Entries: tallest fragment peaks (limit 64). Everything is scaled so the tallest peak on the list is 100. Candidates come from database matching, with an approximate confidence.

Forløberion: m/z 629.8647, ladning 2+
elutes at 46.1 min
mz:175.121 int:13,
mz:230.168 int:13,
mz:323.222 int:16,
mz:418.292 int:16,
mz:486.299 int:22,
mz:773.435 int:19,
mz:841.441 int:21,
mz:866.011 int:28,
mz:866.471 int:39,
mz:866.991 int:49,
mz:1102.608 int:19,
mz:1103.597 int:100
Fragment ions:
y1 175.12
y4 486.30
y7 841.44
b1 418.29
b4 773.44
Top candidate: (+304.21)-LPEEPITR 0.90
PTMs: a TMTpro tag on the N-terminus
Formula: C50[13C]7H96N12[15N]2O17
Calculated monoisotopic mass: 1257.7253 Da
Taxon: Homo sapiens

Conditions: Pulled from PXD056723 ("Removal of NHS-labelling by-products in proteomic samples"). Species listed for the study: Homo sapiens and Bos taurus. Recorded for this sample: strain: Expi293; material: cell line tryptic peptides; treatment: Tris quench. The protein sample was treated with trypsin for digestion. Setup: Orbitrap Ascend, HCD.